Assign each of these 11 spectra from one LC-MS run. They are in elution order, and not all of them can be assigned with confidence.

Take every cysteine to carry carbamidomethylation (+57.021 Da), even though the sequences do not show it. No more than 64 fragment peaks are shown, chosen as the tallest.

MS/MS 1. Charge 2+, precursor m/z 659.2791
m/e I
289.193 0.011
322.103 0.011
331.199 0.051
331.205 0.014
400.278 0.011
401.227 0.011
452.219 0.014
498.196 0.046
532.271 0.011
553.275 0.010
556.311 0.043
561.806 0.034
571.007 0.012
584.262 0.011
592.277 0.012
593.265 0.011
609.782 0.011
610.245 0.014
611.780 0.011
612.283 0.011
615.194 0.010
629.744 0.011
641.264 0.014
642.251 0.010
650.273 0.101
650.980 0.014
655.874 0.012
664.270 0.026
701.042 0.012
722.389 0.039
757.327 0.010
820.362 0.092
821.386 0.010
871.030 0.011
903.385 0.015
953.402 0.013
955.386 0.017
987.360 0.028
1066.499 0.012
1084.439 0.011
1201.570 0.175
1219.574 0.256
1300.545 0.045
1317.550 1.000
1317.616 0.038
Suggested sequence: KTST(ph)PS(ph)PQPSK (low, 45%); else KT(ph)STPS(ph)PQPSK (very low, 25%); else KTS(ph)TPS(ph)PQPSK (very low, 20%)
Identified fragments, assuming the first:
331.199: y3
556.311: y5
820.362: y7
498.196: b4
987.360: b8
722.389: y7-H3PO4
664.270: b6-H3PO4
650.273: prec-H2O^2+
1317.550: prec

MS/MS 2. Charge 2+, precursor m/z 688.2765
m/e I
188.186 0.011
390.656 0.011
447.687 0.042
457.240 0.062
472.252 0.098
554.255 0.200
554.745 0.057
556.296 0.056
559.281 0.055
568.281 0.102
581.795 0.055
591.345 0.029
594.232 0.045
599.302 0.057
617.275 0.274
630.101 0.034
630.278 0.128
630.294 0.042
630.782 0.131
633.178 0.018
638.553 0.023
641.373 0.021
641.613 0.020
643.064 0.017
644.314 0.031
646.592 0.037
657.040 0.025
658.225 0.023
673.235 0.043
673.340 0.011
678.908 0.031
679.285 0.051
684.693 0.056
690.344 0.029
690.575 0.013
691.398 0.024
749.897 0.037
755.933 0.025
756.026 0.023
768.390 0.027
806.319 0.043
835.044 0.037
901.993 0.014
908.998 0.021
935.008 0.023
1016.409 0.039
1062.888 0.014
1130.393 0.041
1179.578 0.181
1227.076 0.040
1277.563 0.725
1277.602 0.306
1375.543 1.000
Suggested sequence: TS(ph)PGGRT(ph)SPEAR (low, 40%); else TS(ph)PGGRTS(ph)PEAR (very low, 35%); else T(ph)SPGGRT(ph)SPEAR (very low, 5%); else another sequence or form (very low, 20%)
Identified fragments, assuming the first:
472.252: y4
559.281: y5
554.255: y10^2+
1130.393: b10
806.319: b8-H3PO4
1375.543: prec

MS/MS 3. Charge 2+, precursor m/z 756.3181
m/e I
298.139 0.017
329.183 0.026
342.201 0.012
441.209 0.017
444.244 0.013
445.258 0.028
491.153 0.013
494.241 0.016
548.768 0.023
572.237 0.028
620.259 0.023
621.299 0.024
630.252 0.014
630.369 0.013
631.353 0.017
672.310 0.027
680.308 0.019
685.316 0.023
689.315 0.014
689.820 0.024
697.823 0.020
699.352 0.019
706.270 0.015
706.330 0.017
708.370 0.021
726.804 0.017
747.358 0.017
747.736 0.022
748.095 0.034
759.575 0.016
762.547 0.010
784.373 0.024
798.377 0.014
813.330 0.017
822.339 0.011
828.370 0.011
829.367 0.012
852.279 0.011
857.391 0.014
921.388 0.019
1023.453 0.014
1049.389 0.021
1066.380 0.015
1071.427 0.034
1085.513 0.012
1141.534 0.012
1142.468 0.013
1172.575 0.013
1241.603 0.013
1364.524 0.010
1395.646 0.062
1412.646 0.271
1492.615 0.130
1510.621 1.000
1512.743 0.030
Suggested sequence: AGGSPASYHGSTS(ph)PR (low, 60%); else AGGSPASYHGS(ph)TSPR (very low, 20%); else AGGSPASYHGST(ph)SPR (very low, 5%); else another sequence or form (very low, 15%)
Identified fragments, assuming the first:
1071.427: y9
1142.468: y10
620.259: y11^2+
441.209: b6
828.370: b9
1141.534: y11-H3PO4
829.367: b9 isotope

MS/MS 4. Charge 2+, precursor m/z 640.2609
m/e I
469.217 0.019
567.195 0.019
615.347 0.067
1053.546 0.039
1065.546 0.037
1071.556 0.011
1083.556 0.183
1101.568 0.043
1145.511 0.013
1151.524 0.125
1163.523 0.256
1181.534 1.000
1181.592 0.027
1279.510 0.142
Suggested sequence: SS(ph)RSS(ph)PELTR (very low, 15%); else S(ph)SRSS(ph)PELTR (very low, 15%); else SSRS(ph)S(ph)PELTR (very low, 15%); else another sequence or form (low, 55%)
Identified fragments, assuming the first:
615.347: y5
567.195: b5-H3PO4
1279.510: prec

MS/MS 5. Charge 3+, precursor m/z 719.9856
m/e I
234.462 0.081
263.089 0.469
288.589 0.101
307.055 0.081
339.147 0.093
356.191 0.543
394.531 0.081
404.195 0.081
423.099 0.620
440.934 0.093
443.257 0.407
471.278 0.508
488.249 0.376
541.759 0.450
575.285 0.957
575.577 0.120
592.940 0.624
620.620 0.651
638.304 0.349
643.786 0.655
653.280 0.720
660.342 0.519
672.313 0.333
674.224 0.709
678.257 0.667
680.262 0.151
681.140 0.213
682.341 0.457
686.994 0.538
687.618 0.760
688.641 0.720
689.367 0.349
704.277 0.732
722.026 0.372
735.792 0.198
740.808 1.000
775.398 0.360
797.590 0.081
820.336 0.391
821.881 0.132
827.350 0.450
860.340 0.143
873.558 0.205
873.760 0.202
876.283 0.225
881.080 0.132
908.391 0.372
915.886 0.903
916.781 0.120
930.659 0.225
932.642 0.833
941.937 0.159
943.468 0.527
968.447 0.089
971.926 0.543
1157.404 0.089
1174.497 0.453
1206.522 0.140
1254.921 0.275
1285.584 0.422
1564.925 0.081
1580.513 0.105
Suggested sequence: LSQSVYHGASS(ph)EGSLSPDTR (low, 55%); else LSQSVYHGAS(ph)SEGSLSPDTR (very low, 30%); else another sequence or form (very low, 15%)
Identified fragments, assuming the first:
488.249: y4
575.285: y5
775.398: y7
740.808: y14^2+
653.280: y18^3+
943.468: b9
735.792: b14^2+
660.342: b6-H2O
1285.584: b13-H3PO4
827.350: b16-NH3^2+

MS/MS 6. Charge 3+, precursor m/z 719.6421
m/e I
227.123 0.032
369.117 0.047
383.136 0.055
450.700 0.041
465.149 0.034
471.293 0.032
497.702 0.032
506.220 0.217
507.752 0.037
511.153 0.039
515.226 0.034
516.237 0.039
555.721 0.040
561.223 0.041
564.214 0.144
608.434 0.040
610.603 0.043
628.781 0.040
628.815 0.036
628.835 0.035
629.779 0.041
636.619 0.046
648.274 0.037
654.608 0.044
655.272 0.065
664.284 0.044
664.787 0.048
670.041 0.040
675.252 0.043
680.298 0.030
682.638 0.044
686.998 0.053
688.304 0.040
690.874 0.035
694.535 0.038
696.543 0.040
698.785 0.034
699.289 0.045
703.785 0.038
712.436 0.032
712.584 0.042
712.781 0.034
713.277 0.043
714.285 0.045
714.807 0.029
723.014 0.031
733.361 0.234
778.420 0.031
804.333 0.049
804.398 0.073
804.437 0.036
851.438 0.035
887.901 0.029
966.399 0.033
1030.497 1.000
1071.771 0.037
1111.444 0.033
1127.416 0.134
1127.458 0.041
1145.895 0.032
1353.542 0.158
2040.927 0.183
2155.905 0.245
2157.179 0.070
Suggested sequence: KSS(ph)PPASS(ph)PQPEAPTSSWR (low, 55%); else KS(ph)SPPASS(ph)PQPEAPTSSWR (very low, 15%); else KSS(ph)PPAS(ph)SPQPEAPTSSWR (very low, 15%); else another sequence or form (very low, 15%)
Identified fragments, assuming the first:
733.361: y6
804.398: y7
1030.497: y9
887.901: y16^2+
383.136: b3
648.274: b6
1127.416: b10
564.214: b10^2+
712.781: b13^2+
804.333: b8-H3PO4
515.226: b10-H3PO4^2+
703.785: b13-H2O^2+
713.277: b13^2+ isotope

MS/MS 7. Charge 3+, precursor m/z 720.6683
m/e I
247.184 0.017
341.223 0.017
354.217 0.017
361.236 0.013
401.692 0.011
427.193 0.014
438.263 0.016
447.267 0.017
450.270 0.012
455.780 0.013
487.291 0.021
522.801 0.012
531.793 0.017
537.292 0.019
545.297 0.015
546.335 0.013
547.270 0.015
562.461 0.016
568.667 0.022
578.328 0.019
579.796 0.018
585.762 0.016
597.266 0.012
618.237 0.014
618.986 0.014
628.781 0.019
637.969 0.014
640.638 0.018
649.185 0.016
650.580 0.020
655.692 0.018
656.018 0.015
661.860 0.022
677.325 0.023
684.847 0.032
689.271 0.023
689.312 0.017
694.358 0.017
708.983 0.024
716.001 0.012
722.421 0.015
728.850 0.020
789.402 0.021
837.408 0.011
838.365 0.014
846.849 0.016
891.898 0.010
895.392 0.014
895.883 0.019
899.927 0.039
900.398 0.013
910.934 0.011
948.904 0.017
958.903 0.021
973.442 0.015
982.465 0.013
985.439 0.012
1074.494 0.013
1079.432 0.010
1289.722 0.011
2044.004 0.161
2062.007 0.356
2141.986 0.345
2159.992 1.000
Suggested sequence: ELKPQKS(ph)VVS(ph)DLEADDVK (fairly high, 90%)
Modifications: phosphorylation on S7 and phosphorylation on S10; Error: +1.4 ppm; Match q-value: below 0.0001
Identified fragments:
547.270: y5
789.402: y7
846.849: y14^2+
895.392: y15^2+
545.297: b9^2+
628.781: b10^2+
900.398: b15^2+
973.442: y9-H3PO4
450.270: b4-H2O
578.328: b5-H2O
579.796: b10-H3PO4^2+
891.898: b15-NH3^2+
948.904: b16-H2O^2+
2159.992: prec

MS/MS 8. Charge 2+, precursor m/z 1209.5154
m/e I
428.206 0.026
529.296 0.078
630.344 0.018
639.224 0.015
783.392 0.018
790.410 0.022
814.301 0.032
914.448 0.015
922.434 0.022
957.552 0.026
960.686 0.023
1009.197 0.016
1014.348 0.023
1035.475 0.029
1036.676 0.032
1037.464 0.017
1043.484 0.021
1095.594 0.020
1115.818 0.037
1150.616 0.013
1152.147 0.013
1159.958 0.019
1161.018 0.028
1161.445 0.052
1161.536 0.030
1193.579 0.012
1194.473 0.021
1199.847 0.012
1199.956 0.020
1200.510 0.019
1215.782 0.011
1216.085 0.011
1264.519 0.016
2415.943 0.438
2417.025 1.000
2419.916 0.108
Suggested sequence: YSPTS(ph)PTYSPTS(ph)PVYTPTSPK (low, 40%); else YSPTS(ph)PTYS(ph)PTSPVYTPTSPK (very low, 10%); else YS(ph)PTSPTYSPTS(ph)PVYTPTSPK (very low, 5%); else YSPT(ph)SPTYSPTS(ph)PVYTPTSPK (very low, 5%); else another sequence or form (low, 40%)
Identified fragments, assuming the first:
529.296: y5
630.344: y6
814.301: b7
1161.445: b10
1035.475: y19-H3PO4^2+
1200.510: prec-H2O^2+

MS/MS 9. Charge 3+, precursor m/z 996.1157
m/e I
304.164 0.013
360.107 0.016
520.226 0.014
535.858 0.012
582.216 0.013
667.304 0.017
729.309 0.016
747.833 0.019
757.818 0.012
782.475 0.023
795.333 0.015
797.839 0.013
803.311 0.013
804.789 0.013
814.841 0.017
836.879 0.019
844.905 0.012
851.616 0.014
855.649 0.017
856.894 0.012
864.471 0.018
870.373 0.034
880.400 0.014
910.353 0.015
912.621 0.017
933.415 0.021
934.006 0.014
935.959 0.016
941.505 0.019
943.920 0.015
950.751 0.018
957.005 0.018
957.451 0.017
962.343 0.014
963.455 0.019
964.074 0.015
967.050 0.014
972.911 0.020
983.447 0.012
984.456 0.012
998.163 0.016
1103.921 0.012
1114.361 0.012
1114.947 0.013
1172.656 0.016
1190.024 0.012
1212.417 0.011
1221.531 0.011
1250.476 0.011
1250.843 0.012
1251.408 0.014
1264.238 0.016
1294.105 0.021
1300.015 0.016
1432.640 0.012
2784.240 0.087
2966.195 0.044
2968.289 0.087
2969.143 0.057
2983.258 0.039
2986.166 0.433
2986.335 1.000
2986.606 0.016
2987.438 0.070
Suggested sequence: unknown

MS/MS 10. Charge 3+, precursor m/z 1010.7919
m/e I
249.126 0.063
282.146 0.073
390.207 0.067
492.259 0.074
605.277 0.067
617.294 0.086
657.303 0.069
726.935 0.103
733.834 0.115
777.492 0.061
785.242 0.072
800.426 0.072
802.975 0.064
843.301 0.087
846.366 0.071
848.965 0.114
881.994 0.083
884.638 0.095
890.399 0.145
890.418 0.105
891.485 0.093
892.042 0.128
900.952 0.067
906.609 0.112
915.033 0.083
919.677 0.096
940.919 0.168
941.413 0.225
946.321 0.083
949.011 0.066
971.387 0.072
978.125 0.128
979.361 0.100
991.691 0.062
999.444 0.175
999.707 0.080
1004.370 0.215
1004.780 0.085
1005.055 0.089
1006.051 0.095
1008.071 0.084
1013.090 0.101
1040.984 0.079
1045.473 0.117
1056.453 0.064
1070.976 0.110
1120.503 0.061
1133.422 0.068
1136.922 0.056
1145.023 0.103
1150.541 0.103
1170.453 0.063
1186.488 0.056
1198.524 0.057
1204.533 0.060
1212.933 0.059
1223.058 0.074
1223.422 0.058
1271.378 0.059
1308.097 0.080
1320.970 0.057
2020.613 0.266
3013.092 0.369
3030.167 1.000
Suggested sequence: NSVDTATSSSLSTPSEPLSPTSS(ph)LGEERN (low, 40%); else NSVDTATSSSLSTPSEPLSPTS(ph)SLGEERN (very low, 20%); else another sequence or form (low, 40%)
Identified fragments, assuming the first:
971.387: y8
733.834: y13^2+
890.399: y16^2+
940.919: y17^2+
1040.984: y19^2+
1308.097: y25^2+
1150.541: b12
978.125: prec-H3PO4^3+
1004.780: prec-H2O^3+
941.413: y17^2+ isotope

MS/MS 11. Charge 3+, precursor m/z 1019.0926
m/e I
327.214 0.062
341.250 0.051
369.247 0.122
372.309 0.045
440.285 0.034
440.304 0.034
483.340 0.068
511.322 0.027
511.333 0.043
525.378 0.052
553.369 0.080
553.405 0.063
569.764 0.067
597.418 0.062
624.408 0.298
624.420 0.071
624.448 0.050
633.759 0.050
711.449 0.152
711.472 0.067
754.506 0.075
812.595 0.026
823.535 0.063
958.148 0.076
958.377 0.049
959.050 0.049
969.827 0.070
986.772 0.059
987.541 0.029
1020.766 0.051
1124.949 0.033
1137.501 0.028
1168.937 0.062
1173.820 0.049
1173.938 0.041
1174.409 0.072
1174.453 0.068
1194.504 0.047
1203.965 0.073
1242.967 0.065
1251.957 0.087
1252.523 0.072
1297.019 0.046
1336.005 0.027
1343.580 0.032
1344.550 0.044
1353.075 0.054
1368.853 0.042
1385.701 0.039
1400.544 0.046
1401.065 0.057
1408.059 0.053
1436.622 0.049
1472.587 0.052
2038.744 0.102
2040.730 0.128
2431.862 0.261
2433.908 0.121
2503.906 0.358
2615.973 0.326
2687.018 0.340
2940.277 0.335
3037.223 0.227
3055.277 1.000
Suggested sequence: LAALALASSENSSS(ph)T(ph)PEECEEMSEKPK (very low, 10%); else LAALALASSENSSST(ph)PEECEEMS(ph)EKPK (very low, 10%); else LAALALASSENSS(ph)ST(ph)PEECEEMSEKPK (very low, 10%); else LAALALASSENS(ph)SST(ph)PEECEEMSEKPK (very low, 10%); else another sequence or form (low, 60%)
Identified fragments, assuming the first:
1137.501: y9
633.759: y10^2+
2431.862: y20
1251.957: y21^2+
2615.973: y22
2687.018: y23
1400.544: y24^2+
369.247: b4
440.285: b5
553.369: b6
624.408: b7
711.449: b8
1242.967: y21-H2O^2+
525.378: a6

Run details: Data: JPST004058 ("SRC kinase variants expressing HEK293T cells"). Source species: Homo sapiens. Conditions of this sample: strain: HEK293T; material: cell lysate; extract: TiO2 phosphopeptide enrichment; genotype: GFP only (control). The digest was prepared with trypsin.